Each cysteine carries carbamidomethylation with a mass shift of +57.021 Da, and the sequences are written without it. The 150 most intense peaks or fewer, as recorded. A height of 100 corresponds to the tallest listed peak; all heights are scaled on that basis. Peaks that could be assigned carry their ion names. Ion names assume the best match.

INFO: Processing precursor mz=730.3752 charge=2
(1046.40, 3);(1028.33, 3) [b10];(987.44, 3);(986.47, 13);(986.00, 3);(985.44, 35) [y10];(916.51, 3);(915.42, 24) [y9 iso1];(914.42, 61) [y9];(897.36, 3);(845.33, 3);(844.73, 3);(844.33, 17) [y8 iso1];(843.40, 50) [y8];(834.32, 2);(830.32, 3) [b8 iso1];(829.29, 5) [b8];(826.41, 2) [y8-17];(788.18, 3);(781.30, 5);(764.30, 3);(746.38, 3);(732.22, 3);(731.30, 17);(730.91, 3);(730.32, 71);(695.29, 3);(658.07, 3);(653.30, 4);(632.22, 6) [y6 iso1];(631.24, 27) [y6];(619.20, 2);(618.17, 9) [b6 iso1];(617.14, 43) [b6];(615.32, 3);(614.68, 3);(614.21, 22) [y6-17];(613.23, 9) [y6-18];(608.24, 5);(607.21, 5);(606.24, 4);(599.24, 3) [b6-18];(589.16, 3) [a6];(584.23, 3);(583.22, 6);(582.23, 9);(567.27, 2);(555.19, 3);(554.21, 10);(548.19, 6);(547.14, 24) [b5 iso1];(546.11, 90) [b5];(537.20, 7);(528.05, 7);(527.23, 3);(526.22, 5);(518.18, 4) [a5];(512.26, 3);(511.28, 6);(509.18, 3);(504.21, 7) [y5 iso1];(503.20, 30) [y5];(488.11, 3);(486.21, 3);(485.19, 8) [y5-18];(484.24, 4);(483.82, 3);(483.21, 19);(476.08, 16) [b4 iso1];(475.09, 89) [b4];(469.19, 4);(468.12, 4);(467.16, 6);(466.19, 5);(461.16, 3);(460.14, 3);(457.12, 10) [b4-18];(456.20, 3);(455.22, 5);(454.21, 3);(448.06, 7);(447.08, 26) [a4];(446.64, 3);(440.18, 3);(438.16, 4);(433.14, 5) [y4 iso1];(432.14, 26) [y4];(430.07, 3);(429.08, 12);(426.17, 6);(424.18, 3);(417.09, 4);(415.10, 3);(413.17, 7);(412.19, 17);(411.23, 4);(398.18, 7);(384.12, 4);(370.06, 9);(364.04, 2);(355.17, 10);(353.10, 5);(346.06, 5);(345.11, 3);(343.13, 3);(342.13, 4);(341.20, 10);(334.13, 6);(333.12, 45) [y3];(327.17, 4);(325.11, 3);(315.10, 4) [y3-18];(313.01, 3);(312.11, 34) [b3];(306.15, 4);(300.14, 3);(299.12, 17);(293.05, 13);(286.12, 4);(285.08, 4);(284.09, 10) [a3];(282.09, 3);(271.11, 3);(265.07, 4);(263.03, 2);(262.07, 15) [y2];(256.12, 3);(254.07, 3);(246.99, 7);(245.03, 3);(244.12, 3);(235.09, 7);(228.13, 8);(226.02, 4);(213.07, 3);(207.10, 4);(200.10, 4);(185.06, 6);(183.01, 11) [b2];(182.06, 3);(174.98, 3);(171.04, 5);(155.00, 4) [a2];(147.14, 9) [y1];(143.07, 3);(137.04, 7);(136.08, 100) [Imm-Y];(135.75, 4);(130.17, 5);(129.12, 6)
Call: [-17.0265]-QAEYAALVQAVADK
Match confidence: 99%
Also possible: -
PTMs: cyclisation to pyroglutamate on the N-terminus | Chemical formula: C65H102N16O22 | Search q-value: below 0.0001 | Observed mass: 1458.736 Da | Residues the ladder does not order: Q1-A2, L7-V8

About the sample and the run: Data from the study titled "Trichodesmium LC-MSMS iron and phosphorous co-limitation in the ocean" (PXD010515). The sample derives from Trichodesmium erythraeum IMS101. Protease for the digest: trypsin. The measurements were made on Orbitrap Fusion. Fragment m/z values are accurate only to about 0.5.